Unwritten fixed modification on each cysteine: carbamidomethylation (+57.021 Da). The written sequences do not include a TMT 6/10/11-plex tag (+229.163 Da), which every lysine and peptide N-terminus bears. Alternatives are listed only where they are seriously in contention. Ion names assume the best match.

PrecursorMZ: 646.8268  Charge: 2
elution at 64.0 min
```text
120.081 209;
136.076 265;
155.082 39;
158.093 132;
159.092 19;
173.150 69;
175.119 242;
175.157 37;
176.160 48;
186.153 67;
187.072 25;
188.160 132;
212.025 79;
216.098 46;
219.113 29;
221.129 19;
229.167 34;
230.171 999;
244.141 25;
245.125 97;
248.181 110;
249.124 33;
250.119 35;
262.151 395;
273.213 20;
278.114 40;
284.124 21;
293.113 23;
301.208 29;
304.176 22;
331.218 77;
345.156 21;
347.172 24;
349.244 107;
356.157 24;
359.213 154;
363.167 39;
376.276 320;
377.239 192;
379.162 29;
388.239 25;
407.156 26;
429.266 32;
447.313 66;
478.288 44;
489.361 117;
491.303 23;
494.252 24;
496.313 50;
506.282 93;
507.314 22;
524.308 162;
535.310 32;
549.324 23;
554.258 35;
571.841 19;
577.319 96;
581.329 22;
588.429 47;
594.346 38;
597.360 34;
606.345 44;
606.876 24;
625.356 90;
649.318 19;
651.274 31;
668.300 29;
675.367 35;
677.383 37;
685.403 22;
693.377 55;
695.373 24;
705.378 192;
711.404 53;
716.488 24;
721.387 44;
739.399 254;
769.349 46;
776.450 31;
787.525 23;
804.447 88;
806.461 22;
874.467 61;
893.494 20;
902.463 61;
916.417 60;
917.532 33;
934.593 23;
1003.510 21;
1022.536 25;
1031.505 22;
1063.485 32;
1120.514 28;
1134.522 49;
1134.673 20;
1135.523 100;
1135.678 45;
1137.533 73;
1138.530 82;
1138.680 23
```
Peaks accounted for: y1 +R at 175.119, y2 +S at 262.151, y4 +YE at 554.258, y5 +N at 668.300, y6 +T at 769.349, y7 +F at 916.417, b1 +F at 377.239, b2 +F at 524.308, b3 +T at 625.356, b4 +N at 739.399, b5 +Y at 902.463, b6 +E at 1031.505, y1-17 at 158.093, y2-18 at 244.141, y2-17 at 245.125, y5-17 at 651.274, b4-18 at 721.387, a1 at 349.244, a2 at 496.313, a3 at 597.360, a4 at 711.404, a5 at 874.467, a6 at 1003.510, FTN-18 internal at 345.156, FTN internal at 363.167, TNY internal at 379.162, NYE internal at 407.156, imm(F) at 120.081, imm(Y) at 136.076, tag ion at 230.171
Interpretation: FFTNYESR
Probability correct: 0.99
Modifications: only the fixed ones | Matched intensity: 52% | Bond coverage: 7 of 7 | Order taken from the database: none
Another precursor seems to contribute: EFAQVIK/2 at m/z 646.90, with y1 at 376.276, y2 at 489.361, b2 at 506.282, b3 at 577.319, y3 at 588.429, b4 at 705.378, y4 at 716.488, y5 at 787.525, b5 at 804.447, b6 at 917.532, y6 at 934.593

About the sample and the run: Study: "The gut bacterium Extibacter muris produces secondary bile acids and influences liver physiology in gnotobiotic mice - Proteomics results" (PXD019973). Source organism: Mus musculus. Conditions of this sample: material: liver. Digestion: trypsin. The experiment used Q Exactive HF as its mass spectrometer.